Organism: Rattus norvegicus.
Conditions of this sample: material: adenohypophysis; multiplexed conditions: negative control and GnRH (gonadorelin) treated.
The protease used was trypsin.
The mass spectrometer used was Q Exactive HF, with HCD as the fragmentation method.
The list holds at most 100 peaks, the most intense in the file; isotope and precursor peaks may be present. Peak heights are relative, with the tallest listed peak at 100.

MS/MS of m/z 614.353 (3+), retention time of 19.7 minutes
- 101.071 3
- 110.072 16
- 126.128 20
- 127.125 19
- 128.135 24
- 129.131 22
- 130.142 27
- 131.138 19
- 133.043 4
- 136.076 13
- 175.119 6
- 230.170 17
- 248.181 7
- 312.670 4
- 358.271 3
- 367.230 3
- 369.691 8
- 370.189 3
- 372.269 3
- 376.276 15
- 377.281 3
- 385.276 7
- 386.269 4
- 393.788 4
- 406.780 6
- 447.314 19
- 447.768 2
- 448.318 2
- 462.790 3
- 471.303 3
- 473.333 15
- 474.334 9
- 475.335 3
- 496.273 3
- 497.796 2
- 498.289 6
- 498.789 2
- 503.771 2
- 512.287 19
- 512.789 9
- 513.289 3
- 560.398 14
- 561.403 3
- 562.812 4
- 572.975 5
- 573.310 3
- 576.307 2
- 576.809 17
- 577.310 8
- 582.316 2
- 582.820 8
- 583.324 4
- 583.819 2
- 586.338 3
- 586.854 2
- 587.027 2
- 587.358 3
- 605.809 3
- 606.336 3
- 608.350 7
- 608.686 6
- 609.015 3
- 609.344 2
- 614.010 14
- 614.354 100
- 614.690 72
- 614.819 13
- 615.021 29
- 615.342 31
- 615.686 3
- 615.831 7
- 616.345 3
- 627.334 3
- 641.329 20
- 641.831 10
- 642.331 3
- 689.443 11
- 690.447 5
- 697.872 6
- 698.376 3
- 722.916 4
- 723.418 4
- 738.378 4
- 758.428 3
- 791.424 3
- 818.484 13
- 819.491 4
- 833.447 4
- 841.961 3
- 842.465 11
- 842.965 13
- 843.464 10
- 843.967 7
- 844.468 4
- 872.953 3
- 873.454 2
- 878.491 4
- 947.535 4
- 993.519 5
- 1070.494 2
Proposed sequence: [+229.1629]-RK[+229.1629]C[+47.9847]EEEIAK[+229.1629], highly likely
Chemical formula: C69[13C]12H140N17[15N]3O25S; Share of listed intensity explained: 62%; Backbone bonds with an ion: 8 of 8; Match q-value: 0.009; Order not fixed by the main ion series: none
What each peak is: y1 376.276; y2 447.314; y3 560.398; y4 689.443; y5 818.484; y6 947.535; b1 386.269; b2^2+ 372.269; b3^2+ 447.768; b4^2+ 512.287; b5^2+ 576.809; b6^2+ 641.329; b7^2+ 697.872; b4-NH3^2+ 503.771; prec-H2O^3+ 608.350; prec^3+ 614.354; whole tag 230.170; tag reporter 126.128; tag reporter 127.125; tag reporter 128.135; tag reporter 129.131; tag reporter 130.142; tag reporter 131.138; y1 13C 377.281; y2 13C 448.318; b4^2+ 13C 512.789; b4^2+ 13C2 513.289; y3 13C 561.403; b5^2+ 13C 577.310; prec-H2O^3+ 13C 608.686; prec-H2O^3+ 13C2 609.015; prec-H2O^3+ 13C3 609.344; prec^3+ 13C 614.690; prec^3+ 13C2 615.021; b6^2+ 13C 641.831; b6^2+ 13C2 642.331; y4 13C 690.447; b7^2+ 13C 698.376; y5 13C 819.491